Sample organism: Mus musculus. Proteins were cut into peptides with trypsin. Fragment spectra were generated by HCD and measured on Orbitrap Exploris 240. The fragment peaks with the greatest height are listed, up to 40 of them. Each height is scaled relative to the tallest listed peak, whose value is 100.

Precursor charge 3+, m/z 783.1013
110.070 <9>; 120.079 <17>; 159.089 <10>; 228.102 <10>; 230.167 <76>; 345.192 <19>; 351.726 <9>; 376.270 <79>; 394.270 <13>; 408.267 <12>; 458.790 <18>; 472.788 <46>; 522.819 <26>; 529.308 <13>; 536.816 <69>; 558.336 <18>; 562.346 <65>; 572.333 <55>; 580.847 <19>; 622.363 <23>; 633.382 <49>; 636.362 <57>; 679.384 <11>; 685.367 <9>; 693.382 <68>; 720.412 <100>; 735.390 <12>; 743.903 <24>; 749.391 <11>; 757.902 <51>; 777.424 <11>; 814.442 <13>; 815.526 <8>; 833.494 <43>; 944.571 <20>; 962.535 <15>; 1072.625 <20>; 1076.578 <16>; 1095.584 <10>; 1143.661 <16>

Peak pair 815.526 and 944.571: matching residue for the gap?
Between the peaks lies a gap of 129.045, matching glutamate (E), for which the residue mass is 129.043.

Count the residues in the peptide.
14 residues.

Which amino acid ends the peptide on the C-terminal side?
Lysine (K).

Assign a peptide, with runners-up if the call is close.
1. (tmt)-DK(tmt)LEQAQNELSAWK(tmt) [high]

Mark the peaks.
| m/z | ion |
|---|---|
| 159.09 | Imm-W |
| 230.17 | intact tag |
| 345.19 | b1 |
| 351.73 | b2++ |
| 376.27 | y1 |
| 408.27 | b3++ |
| 472.79 | b4++ |
| 536.82 | b5++ |
| 562.35 | y2 |
| 572.33 | b6++ |
| 633.38 | y3 |
| 636.36 | b7++ |
| 693.38 | b8++ |
| 720.41 | y4 |
| 749.39 | b9-NH3++ |
| 757.90 | b9++ |
| 777.42 | prec-NH3+++ |
| 814.44 | b10++ |
| 815.53 | b3 |
| 833.49 | y5 |
| 944.57 | b4 |
| 962.54 | y6 |
| 1072.63 | b5 |
| 1076.58 | y7 |
| 1143.66 | b6 |

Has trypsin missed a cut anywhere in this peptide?
1 missed, following K2.

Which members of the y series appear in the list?
y1, y2, y3, y4, y5, y6 and y7.